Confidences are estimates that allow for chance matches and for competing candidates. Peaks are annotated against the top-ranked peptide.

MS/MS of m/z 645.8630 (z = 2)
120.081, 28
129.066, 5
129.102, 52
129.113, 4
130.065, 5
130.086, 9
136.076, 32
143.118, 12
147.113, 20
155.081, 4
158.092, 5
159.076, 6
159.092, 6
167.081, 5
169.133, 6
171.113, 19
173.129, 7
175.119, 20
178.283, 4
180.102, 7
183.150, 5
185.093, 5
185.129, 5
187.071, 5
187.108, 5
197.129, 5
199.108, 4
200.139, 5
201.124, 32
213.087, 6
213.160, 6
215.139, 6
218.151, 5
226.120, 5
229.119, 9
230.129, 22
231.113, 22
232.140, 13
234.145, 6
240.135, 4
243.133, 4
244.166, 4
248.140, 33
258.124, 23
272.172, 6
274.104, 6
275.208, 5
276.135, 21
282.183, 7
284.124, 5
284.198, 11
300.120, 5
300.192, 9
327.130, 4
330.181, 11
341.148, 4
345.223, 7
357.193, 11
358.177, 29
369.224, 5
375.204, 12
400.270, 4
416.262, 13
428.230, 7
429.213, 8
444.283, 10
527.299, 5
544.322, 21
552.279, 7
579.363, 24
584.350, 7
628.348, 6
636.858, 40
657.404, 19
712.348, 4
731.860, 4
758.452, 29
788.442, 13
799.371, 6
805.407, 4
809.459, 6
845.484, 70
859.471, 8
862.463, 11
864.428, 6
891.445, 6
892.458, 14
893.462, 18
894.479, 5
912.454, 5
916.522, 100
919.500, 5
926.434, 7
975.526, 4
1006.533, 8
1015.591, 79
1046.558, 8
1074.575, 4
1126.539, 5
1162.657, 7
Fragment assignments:
175.119,y1 +R
232.140,y2 +G
345.223,y3 +I
416.262,y4 +A
544.322,y5 +Q
657.404,y6 +I
758.452,y7 +T
845.484,y8 +S
916.522,y9 +A
1015.591,y10 +V
1162.657,y11 +F
276.135,b2 +QF
375.204,b3 +V
158.092,y1-NH3
527.299,y5-NH3
258.124,b2-H2O
357.193,b3-H2O
358.177,b3-NH3
428.230,b4-H2O
429.213,b4-NH3
248.140,a2
636.858,precursor-H2O^2+
143.118,internal VA-CO
159.076,internal AS
171.113,internal VA
185.129,internal AI
197.129,internal TI-H2O
215.139,internal TI
120.081,imm. F
129.113,imm. R
Suggested sequence: QFVASTIQAIGR
Confidence in the match: confident
Mods: none
Elemental formula: C57H95N17O17
Calculated monoisotopic mass: 1289.7092 Da
Bond coverage: 11 of 11
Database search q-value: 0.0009
Order taken from the database: none

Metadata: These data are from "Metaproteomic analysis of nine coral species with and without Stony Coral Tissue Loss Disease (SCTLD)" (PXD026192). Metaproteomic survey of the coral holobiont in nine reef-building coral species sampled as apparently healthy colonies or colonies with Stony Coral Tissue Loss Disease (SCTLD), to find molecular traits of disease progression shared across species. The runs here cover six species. Coral skeleton with tissue was lysed in 5% SDS by brushing and tip sonication, then reduced (DTT), alkylated (CAA) and trypsin-digested on micro S-traps; label-free bottom-up LC-MS/MS on an Orbitrap Fusion Lumos. Conditions of this sample: organism: Pseudodiploria clivosa; material: coral nubbin (tissue with skeleton). The proteins were cleaved with trypsin. MS used: Orbitrap Fusion Lumos.